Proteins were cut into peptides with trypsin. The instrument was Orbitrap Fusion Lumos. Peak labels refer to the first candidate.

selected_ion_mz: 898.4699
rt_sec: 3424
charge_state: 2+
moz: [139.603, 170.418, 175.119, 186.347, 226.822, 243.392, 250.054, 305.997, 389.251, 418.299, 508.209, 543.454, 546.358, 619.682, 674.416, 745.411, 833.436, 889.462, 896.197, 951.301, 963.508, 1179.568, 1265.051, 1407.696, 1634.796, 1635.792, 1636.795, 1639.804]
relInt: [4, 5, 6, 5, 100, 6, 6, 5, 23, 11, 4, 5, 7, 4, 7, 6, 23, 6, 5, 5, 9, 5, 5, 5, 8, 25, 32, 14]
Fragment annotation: [(175.119, "y1"), (389.251, "y3"), (418.299, "b1"), (546.358, "b2"), (674.416, "b3"), (833.436, "y7"), (889.462, "parent-H2O^2+"), (963.508, "b6"), (1407.696, "b10")]
Assignment: [TMTpro]-LQQSSDSELDTLR (99%)
PTMs: a TMTpro tag on the N-terminus | Precursor error: -1.8 ppm | Matched intensity: 28% | Measured neutral mass: 1794.925 Da